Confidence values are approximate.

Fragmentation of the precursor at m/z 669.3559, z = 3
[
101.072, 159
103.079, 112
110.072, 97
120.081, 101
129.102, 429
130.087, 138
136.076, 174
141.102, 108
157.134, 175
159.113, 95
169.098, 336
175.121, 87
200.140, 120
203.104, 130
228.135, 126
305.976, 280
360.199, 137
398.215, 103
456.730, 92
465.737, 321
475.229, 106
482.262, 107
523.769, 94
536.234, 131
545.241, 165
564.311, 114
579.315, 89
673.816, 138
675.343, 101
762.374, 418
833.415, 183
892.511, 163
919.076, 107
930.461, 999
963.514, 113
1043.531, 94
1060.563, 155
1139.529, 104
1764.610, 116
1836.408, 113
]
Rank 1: TEYKVTLQIPASSLDANR
Estimated confidence: high
Runners-up: none
Modified residues: none; Elemental formula: C87H144N24O30; Calculated monoisotopic mass: 2005.0480 Da; Intensity explained: 52%; Backbone bonds with an ion: 8 of 17
Identified fragments:
ion	m/z
Imm-Q	101.07
Imm-Y	136.08
PA-CO internal	141.10
PA internal	169.10
y1	175.12
a2	203.10
y3	360.20
y9-H2O 2+	456.73
y9 2+	465.74
y4	475.23
b8 2+	482.26
y6	675.34
y7	762.37
y8	833.42
y9	930.46
b8	963.51

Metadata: Derived from Homo sapiens. Sample conditions: run type: fraction series; material: kidney cortex biopsy, pooled; fraction: gel slice 05. The protein sample was treated with trypsin for digestion. Instrument | Q Exactive HF.